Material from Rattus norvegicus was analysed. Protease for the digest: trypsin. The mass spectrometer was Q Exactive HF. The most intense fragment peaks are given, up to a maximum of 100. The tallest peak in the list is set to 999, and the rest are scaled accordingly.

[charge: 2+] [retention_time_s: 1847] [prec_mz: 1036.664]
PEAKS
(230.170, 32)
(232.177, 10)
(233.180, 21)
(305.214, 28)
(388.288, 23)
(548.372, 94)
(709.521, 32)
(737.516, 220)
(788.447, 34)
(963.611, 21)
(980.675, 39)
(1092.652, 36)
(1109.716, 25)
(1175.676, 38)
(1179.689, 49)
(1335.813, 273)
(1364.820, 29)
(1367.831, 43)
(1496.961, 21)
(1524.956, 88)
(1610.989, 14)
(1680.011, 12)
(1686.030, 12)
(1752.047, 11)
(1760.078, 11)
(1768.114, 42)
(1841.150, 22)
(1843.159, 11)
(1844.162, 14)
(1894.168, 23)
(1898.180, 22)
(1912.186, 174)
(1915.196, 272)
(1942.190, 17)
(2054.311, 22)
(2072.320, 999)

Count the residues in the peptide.
A total of 7 residues.

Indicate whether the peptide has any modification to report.
Yes, the peptide carries a TMTpro tag on the N-terminus, a TMTpro tag on K1, a TMTpro tag on K5 and a TMTpro tag on K7.

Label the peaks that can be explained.
305.21 [tag ion], 548.37 [y2+], 709.52 [a1+], 737.52 [b1+], 788.45 [int. PEEK[TMTpro]], 963.61 [b3+], 980.68 [y3+], 1092.65 [b4+], 1109.72 [y4+], 1335.81 [y6+], 1496.96 [a5+], 1524.96 [b5+], 2072.32 [p+]

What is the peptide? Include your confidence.
1. [TMTpro]-K[TMTpro]PEEK[TMTpro]PK[TMTpro], 98%

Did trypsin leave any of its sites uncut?
Missed sites: 0.

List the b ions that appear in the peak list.
b1, b3, b4 and b5.

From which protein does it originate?
Neurofilament heavy polypeptide (Nefh, P16884), residues 1015 to 1021; number of other genes with the same peptide: 1.